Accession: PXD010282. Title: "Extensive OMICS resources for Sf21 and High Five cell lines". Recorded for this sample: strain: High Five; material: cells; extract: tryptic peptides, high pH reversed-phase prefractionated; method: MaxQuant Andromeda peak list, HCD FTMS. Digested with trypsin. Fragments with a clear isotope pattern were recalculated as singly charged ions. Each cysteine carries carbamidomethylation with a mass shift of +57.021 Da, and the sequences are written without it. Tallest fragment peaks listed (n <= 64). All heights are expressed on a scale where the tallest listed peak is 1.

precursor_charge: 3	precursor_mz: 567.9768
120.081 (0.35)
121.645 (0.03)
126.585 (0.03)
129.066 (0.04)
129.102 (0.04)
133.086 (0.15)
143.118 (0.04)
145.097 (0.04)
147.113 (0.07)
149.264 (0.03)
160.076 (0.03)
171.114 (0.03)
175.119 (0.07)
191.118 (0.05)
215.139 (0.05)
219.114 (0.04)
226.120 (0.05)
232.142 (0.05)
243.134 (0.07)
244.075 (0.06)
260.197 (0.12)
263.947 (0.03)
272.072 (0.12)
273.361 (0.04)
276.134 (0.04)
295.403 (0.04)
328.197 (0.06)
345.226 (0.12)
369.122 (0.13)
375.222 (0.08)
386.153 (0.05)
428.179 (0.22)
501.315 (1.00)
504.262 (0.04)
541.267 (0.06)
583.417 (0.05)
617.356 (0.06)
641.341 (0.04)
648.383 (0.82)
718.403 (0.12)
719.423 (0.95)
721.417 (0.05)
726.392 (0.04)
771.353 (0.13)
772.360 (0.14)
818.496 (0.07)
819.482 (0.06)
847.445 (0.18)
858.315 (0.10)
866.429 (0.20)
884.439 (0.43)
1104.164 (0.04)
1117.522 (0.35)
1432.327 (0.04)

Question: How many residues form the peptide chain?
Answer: A total of 16 residues.

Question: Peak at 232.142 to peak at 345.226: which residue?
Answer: A difference of 113.084 is observed; it matches leucine or isoleucine (L/I), residue mass 113.084.

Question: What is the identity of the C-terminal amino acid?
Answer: Arginine, symbol R.

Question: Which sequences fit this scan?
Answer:
1. LETPQSDLVAFGVLGR: high

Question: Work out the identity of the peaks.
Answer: imm F = 120.081 | int. VA-CO = 143.118 | int. VA = 171.114 | y1 = 175.119 | int. AF-CO = 191.118 | a2 = 215.139 | int. AF = 219.114 | int. PQ = 226.120 | y2 = 232.142 | b2 = 243.134 | int. AFG = 276.134 | y3-NH3 = 328.197 | y3 = 345.226 | int. PQSD = 428.179 | y5 = 501.315 | int. PQSDL = 541.267 | y6 = 648.383 | y7 = 719.423 | b7 = 771.353 | y8 = 818.496 | b8-H2O = 866.429 | b8 = 884.439

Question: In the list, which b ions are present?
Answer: b2, b7 and b8.

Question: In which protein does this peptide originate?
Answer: Vanin-like protein 3 (LOC113503224, A0A7E5WJL4, Trichoplusia ni), residues 491 to 506.

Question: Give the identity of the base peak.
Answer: The ion observed at m/z 501.315 is y5. It represents the last 5 residues (GVLGR), charge 1+.

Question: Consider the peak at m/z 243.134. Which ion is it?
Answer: The ion b2 accounts for m/z 243.134: the first 2 residues (LE), charge 1+.